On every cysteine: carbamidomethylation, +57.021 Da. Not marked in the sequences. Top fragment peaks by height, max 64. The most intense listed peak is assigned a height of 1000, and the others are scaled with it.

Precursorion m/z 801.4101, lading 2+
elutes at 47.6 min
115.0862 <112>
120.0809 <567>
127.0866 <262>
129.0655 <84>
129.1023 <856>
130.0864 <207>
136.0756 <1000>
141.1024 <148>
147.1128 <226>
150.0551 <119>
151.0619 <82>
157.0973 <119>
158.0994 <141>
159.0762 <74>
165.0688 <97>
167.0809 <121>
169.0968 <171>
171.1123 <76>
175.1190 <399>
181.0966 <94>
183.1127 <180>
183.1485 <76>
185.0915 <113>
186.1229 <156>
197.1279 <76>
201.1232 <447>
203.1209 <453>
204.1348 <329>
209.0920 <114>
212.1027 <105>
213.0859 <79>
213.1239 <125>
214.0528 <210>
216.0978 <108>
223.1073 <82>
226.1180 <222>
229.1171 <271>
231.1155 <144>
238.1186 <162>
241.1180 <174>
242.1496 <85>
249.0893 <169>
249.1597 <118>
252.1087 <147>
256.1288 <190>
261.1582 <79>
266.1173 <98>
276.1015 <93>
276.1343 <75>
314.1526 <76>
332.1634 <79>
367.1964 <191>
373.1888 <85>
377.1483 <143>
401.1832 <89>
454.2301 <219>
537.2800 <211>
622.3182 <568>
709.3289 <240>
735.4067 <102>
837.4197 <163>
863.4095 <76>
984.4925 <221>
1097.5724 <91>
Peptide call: MVTM[Oxidation]QFILPASYGK
Reliability: secure
Formula: C73H116N16O20S2
Calculated mass: 1600.7993 Da
Precursor error: +3.9 ppm
Share of listed intensity explained: 47%
Measured neutral mass: 1600.806 Da
Fragment annotation:
y1 147.11
y2 204.13
y3 367.20
y4 454.23
y6 622.32
y7 735.41
b2 231.12
b3 332.16
y1-H2O 129.10
y1-NH3 130.09
y2-H2O 186.12
b3-H2O 314.15
a2 203.12
int(PAS-H2O) 238.12
int(PAS) 256.13
int(TM[Oxidation]Q) 377.15
Imm-F 120.08
Imm-Y 136.08

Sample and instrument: enzyme=trypsin. Which fragmentation method? HCD.